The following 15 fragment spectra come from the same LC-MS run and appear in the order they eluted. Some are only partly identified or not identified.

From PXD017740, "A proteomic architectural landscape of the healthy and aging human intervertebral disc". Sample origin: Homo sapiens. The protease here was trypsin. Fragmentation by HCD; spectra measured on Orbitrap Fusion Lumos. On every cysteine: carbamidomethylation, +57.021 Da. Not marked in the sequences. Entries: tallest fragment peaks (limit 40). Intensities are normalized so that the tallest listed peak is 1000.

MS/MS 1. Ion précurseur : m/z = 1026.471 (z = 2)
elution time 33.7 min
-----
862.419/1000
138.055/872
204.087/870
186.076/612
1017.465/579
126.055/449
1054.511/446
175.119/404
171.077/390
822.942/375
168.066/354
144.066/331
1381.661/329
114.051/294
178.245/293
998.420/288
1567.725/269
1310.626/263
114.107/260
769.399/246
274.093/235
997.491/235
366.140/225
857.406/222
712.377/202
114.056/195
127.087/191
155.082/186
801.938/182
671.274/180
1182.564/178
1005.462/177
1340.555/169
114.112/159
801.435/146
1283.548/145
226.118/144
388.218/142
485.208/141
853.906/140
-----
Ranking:
#1 (+27.99)-QGDRGEAGAQGPMGPSGPAGAR | 30%
Ions assigned: 127.09 [internal GP-CO]; 155.08 [internal GP]; 175.12 [y1]; 226.12 [internal GPA]; 485.21 [b4]; 671.27 [b6]; 712.38 [y8]; 769.40 [y9]; 853.91 [y19-NH3(2+)]; 862.42 [y19(2+)]; 997.49 [y11]; 998.42 [b10]; 1017.47 [prec-H2O(2+)]; 1054.51 [y12]; 1182.56 [y13]; 1283.55 [b13]; 1310.63 [y15]; 1340.56 [b14]; 1381.66 [y16]; 1567.73 [y18]

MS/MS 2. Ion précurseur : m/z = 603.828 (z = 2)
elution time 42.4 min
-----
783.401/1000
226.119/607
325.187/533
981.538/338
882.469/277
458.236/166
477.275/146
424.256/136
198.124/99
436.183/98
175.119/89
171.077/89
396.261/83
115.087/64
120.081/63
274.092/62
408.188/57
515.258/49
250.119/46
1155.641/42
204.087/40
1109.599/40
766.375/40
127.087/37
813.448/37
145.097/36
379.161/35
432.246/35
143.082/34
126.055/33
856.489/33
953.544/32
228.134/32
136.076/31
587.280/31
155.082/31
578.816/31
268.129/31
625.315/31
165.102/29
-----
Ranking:
#1 PQVVPVEGPER | 99%
Modified residues: none
Chemical formula: C53H87N15O17
Theoretical neutral mass: 1205.6404 Da
Ions assigned: 127.09 [internal GP-CO]; 155.08 [internal GP]; 175.12 [y1]; 198.12 [a2]; 226.12 [b2]; 228.13 [internal QV]; 325.19 [b3]; 396.26 [a4]; 424.26 [b4]; 458.24 [y4]; 587.28 [y5]; 766.38 [y7-NH3]; 783.40 [y7]; 882.47 [y8]; 981.54 [y9]; 1109.60 [y10]

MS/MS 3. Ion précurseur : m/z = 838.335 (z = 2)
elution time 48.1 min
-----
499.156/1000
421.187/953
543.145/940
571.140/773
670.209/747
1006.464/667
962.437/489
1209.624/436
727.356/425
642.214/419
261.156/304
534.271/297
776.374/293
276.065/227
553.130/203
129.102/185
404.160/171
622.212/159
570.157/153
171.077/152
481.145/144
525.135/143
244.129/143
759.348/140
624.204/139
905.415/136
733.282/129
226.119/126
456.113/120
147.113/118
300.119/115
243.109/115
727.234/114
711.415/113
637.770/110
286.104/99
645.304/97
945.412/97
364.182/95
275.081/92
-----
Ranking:
#1 DCVGDVTENQICNK and an aluminium ion in place of three protons (+23.958 Da), position not fixed by the fragments | 90%
Ions assigned: 129.10 [y1-H2O]; 147.11 [y1]; 243.11 [internal NQ]; 244.13 [y2-NH3]; 261.16 [y2]; 275.08 [internal CN]; 276.07 [b2]; 404.16 [y3-NH3]; 421.19 [y3]; 456.11 [internal CVGD(+23.96)]; 534.27 [y4]; 543.15 [a5]; 553.13 [b5-H2O]; 571.14 [b5]; 642.21 [a6]; 645.30 [y5-NH3]; 670.21 [b6]; 759.35 [y6-NH3]; 776.37 [y6]; 905.42 [y7]; 1006.46 [y8]

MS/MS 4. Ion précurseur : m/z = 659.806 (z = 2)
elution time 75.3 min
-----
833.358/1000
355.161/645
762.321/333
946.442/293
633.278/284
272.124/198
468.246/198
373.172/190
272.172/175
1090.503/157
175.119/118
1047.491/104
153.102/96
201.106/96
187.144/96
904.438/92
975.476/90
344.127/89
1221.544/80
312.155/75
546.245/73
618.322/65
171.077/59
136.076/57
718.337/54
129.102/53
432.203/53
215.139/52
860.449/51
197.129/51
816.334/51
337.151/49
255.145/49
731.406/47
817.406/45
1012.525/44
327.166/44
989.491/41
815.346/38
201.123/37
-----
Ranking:
#1 PMDASVEEEGVR | 90%
Modified residues: none
Chemical formula: C53H87N15O22S
Theoretical neutral mass: 1317.5871 Da
Ions assigned: 175.12 [y1]; 201.11 [a2]; 344.13 [b3]; 718.34 [y6]; 817.41 [y7]; 904.44 [y8]; 975.48 [y9]; 1090.50 [y10]; 1221.54 [y11]

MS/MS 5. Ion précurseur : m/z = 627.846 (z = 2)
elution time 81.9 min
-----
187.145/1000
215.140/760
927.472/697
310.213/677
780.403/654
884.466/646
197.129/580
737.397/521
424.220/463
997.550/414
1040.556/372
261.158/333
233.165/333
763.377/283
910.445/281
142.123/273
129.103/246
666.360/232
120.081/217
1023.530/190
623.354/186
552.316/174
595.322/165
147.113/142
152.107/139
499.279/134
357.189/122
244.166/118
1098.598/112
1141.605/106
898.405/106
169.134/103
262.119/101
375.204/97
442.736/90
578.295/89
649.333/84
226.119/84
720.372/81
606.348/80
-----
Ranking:
#1 LTLFNAK(+43.01)YNK | 90%
Modified residues: carbamylation on K7
Chemical formula: C58H91N15O16
Theoretical neutral mass: 1253.6768 Da
Ions assigned: 120.08 [Imm-F]; 129.10 [y1-H2O]; 147.11 [y1]; 187.15 [a2]; 197.13 [b2-H2O]; 215.14 [b2]; 261.16 [y2]; 262.12 [internal FN]; 310.21 [b3-H2O]; 357.19 [internal NAK(+43.01)]; 375.20 [internal LFN]; 424.22 [y3]; 578.30 [y4-NH3]; 595.32 [y4]; 649.33 [y5-NH3]; 666.36 [y5]; 763.38 [y6-NH3]; 780.40 [y6]; 910.45 [y7-NH3]; 927.47 [y7]; 1023.53 [y8-NH3]; 1040.56 [y8]; 1141.61 [y9]

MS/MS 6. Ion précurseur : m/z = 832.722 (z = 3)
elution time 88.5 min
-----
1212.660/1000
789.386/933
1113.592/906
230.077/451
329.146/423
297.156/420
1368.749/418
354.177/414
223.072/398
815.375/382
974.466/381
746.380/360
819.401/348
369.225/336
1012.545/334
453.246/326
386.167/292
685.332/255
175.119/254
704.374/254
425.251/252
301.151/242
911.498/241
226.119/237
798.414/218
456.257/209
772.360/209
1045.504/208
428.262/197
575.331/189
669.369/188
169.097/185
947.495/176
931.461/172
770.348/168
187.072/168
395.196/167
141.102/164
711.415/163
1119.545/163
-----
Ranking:
#1 YPIHTPREGCYGDKDEFPGVR selected as M+3 | 90%
Modified residues: only the fixed ones
Chemical formula: C110H161N31O34S
Theoretical neutral mass: 2492.1543 Da
Ions assigned: 175.12 [y1]; 428.26 [y4]; 575.33 [y5]; 704.37 [y6]; 819.40 [y7]; 947.50 [y8]; 1045.50 [y9-NH3]; 1119.55 [y10]

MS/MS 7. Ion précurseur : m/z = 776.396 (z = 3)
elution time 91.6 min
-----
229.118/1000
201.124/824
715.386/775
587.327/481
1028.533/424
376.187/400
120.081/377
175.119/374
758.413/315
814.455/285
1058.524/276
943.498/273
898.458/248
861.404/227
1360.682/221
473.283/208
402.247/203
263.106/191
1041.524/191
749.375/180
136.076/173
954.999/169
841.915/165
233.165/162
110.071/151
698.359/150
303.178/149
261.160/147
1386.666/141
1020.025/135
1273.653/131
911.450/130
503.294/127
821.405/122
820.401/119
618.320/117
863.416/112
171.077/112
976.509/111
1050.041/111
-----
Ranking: unknown

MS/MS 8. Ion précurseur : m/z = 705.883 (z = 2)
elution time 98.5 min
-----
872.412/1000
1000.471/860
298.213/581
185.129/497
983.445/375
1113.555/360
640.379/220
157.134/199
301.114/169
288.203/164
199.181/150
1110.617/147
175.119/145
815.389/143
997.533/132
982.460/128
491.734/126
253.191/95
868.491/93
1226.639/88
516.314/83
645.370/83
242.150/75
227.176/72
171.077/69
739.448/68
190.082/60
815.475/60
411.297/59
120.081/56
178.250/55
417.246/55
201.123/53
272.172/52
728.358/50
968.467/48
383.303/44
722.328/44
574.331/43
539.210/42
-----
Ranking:
#1 ALLIQGSN(-17.03)DVEIR | 75%
Ions assigned: 157.13 [a2]; 175.12 [y1]; 185.13 [b2]; 199.18 [internal LL-CO]; 227.18 [internal LL]; 242.15 [internal IQ]; 288.20 [y2]; 298.21 [b3]; 383.30 [a4]; 411.30 [b4]; 417.25 [y3]; 491.73 [y9-H2O(2+)]; 516.31 [y4]; 728.36 [y6]; 815.39 [y7]; 872.41 [y8]; 982.46 [y9-H2O]; 983.45 [y9-NH3]; 1000.47 [y9]; 1113.56 [y10]; 1226.64 [y11]

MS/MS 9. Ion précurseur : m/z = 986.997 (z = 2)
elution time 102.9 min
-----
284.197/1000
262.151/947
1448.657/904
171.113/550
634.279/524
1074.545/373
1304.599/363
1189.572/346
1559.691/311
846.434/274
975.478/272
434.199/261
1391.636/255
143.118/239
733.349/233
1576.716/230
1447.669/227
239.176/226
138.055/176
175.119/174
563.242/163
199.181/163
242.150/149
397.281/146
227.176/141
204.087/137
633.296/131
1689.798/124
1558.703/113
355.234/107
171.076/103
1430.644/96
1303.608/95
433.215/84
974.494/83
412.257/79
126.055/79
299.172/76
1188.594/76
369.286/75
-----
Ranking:
#1 AVILQGSN(+0.98)DVELVAEGN(+0.98)SR | 98%
Modified residues: deamidation on N8 and deamidation on N17
Chemical formula: C82H137N23O33
Theoretical neutral mass: 1971.9749 Da
Ions assigned: 143.12 [a2]; 171.11 [b2]; 175.12 [y1]; 199.18 [internal IL-CO]; 227.18 [internal IL]; 242.15 [internal LQ]; 262.15 [y2]; 284.20 [b3]; 299.17 [internal LQG]; 355.23 [internal ILQ]; 369.29 [a4]; 397.28 [b4]; 412.26 [internal ILQG]; 434.20 [y4]; 563.24 [y5]; 634.28 [y6]; 733.35 [y7]; 846.43 [y8]; 975.48 [y9]; 1074.55 [y10]; 1189.57 [y11]; 1304.60 [y12]; 1391.64 [y13]; 1430.64 [y14-H2O]; 1448.66 [y14]; 1558.70 [y15-H2O]; 1559.69 [y15-NH3]; 1576.72 [y15]; 1689.80 [y16]

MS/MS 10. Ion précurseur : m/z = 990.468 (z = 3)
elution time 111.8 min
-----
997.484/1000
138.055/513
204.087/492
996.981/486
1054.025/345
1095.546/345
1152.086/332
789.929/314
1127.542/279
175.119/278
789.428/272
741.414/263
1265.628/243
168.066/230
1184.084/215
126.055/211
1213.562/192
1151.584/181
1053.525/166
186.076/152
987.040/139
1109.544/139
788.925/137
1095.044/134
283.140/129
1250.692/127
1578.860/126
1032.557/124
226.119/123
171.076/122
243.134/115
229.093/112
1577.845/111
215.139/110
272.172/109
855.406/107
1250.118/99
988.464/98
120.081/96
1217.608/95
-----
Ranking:
#1 LENNMLM(+15.99)LPSVRPQ(+0.98)DAGTYVCTATNR selected as M+1 | 40%
#2 LEN(+0.98)NMLM(+15.99)LPSVRPQ(+0.98)DAGTYVCTATNR | 20%
#3 LENN(+0.98)MLM(+15.99)LPSVRPQ(+0.98)DAGTYVCTATNR | 10%
#4 LEN(+0.98)NMLM(+15.99)LPSVRPQDAGTYVCTATN(+0.98)R | 5%
Ions assigned under the best match: 175.12 [y1]; 215.14 [a2]; 243.13 [b2]; 988.46 [y18-H2O(2+)]; 997.48 [y18(2+)]; 1054.03 [y19(2+)]; 1095.55 [y20-CH4SO(2+)]; 1127.54 [y20(2+)]; 1152.09 [y21-CH4SO(2+)]; 1184.08 [y21(2+)]; 1213.56 [y11]

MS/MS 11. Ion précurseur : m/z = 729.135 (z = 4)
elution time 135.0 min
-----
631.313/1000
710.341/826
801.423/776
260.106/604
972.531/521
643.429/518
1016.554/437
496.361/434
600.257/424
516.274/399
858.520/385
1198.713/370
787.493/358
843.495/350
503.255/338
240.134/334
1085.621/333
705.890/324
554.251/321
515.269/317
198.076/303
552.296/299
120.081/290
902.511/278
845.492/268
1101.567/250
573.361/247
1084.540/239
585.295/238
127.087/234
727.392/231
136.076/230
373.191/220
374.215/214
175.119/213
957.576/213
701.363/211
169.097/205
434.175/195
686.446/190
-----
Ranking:
#1 RLLLFSDGNSQGATPAAIEK(+43.01)AVQEAQR | 90%
Modified residues: carbamylation on K20
Chemical formula: C124H205N39O42
Theoretical neutral mass: 2912.5104 Da
Ions assigned: 120.08 [Imm-F]; 127.09 [b2-NH3(2+)]; 169.10 [internal PA]; 175.12 [y1]; 240.13 [internal PAA]; 374.22 [y3]; 496.36 [b4]; 503.26 [y4]; 552.30 [b10(2+)]; 631.31 [y5]; 643.43 [b5]; 727.39 [y13(2+)]; 801.42 [y7]; 845.49 [b7]; 902.51 [b8]; 972.53 [y8]; 1016.55 [b9]; 1084.54 [y9-NH3]; 1101.57 [y9]

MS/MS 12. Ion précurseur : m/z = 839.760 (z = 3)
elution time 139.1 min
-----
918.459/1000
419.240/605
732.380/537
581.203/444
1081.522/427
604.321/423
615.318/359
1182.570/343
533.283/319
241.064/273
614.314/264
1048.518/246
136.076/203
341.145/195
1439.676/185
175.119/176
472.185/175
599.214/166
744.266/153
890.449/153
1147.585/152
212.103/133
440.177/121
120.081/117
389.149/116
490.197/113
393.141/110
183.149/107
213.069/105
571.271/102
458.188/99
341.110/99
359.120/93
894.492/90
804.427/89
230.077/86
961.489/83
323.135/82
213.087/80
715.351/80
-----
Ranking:
#1 ENDVIISIN(+0.98)GQSVVSAN(+0.98)DVSDVIK | 55%
#2 ENDVIISINGQSVVSAN(+0.98)DVSDVIK selected as M+1 | 20%
Ions assigned under the best match: 341.11 [b3-H2O]; 359.12 [b3]; 440.18 [b4-H2O]; 458.19 [b4]; 571.27 [b5]; 615.32 [y12-NH3(2+)]; 890.45 [y8]; 961.49 [y9]; 1048.52 [y10]; 1147.59 [y11]

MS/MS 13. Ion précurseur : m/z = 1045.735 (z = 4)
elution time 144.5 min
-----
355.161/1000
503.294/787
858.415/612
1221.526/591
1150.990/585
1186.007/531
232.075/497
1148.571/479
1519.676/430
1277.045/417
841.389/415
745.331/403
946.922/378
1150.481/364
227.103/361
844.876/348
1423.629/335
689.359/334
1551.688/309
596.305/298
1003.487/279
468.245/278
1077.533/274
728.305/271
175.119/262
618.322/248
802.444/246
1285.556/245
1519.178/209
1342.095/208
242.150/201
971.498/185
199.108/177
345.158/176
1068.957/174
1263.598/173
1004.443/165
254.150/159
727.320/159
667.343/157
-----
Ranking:
#1 ACLQNSAIIATPEQLQAAYEDGFHQCDAGW(+31.99)LADQTVR | 90%
Modified residues: dioxidation on W30
Chemical formula: C178H271N51O62S2
Theoretical neutral mass: 4178.9062 Da
Ions assigned: 175.12 [y1]; 199.11 [internal TP]; 227.10 [internal PE]; 232.08 [b2]; 242.15 [internal LQ]; 345.16 [b3]; 355.16 [internal PEQ]; 468.25 [internal PEQL]; 503.29 [y4]; 596.31 [internal PEQLQ]; 618.32 [y5]; 667.34 [internal PEQLQA]; 689.36 [y6]; 727.32 [b7-H2O]; 728.31 [b7-NH3]; 745.33 [b7]; 802.44 [y7]; 841.39 [b8-NH3]; 844.88 [y14(2+)]; 858.42 [b8]; 946.92 [y16(2+)]; 971.50 [b9]; 1003.49 [y8-NH3]; 1004.44 [y17(2+)]; 1068.96 [y18(2+)]; 1077.53 [y9]; 1148.57 [y10]; 1150.48 [y19(2+)]; 1150.99 [y19(2+) isotope]; 1186.01 [y20(2+)]; 1221.53 [y21(2+)]; 1263.60 [y11]; 1277.05 [y22-NH3(2+)]; 1285.56 [y22(2+)]; 1342.10 [y23(2+)]; 1423.63 [y12]; 1519.18 [y26(2+)]; 1519.68 [y26(2+) isotope]; 1551.69 [y13]

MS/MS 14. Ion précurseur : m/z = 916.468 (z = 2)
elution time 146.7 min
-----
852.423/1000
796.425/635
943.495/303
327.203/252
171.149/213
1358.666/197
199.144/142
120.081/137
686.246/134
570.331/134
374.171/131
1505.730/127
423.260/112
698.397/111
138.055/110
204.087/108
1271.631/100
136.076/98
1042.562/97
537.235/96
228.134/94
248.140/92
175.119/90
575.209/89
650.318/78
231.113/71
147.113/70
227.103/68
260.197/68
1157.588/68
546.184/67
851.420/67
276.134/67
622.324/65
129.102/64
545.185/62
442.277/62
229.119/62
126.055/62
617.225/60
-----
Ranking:
#1 VVQFSNDVFPEFYLK | 99%
Modified residues: none
Chemical formula: C89H126N18O24
Theoretical neutral mass: 1830.9192 Da
Ions assigned: 120.08 [Imm-F]; 129.10 [y1-H2O]; 136.08 [Imm-Y]; 147.11 [y1]; 171.15 [a2]; 199.14 [b2]; 227.10 [internal PE]; 228.13 [internal VQ]; 248.14 [internal QF-CO]; 260.20 [y2]; 276.13 [internal QF]; 327.20 [b3]; 374.17 [internal FPE]; 423.26 [y3]; 537.24 [internal PEFY]; 570.33 [y4]; 650.32 [internal PEFYL]; 796.43 [y6]; 943.50 [y7]; 1042.56 [y8]; 1157.59 [y9]; 1271.63 [y10]; 1358.67 [y11]; 1505.73 [y12]

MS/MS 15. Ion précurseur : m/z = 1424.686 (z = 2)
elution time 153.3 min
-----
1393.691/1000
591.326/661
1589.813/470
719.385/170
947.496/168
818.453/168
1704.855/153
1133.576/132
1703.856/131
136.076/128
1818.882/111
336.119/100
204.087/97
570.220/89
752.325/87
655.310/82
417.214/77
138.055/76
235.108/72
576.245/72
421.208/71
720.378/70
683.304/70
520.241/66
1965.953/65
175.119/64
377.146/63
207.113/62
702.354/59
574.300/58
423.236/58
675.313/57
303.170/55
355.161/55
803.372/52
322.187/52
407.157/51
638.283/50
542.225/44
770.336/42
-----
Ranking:
#1 AYYN(+0.98)GISLFN(+0.98)NPVPYWEVQPATFR | 70%
#2 AYYN(+0.98)GISLFNN(+0.98)PVPYWEVQPATFR | 30%
Ions assigned under the best match: 136.08 [Imm-Y]; 175.12 [y1]; 207.11 [a2]; 235.11 [b2]; 322.19 [y2]; 336.12 [internal YN(+0.98)G]; 377.15 [internal FN(+0.98)N]; 417.21 [internal PATF]; 423.24 [y3]; 542.23 [a5]; 570.22 [b5]; 574.30 [y5-NH3]; 576.25 [internal PYWE]; 591.33 [y5]; 655.31 [a6]; 675.31 [internal PYWEV]; 683.30 [b6]; 702.35 [y6-NH3]; 719.39 [y6]; 752.33 [b7-H2O]; 770.34 [b7]; 803.37 [internal PYWEVQ]; 818.45 [y7]; 947.50 [y8]; 1133.58 [y9]; 1393.69 [y11]; 1589.81 [y13]; 1703.86 [y14]; 1704.86 [y14 isotope]; 1818.88 [y15]; 1965.95 [y16]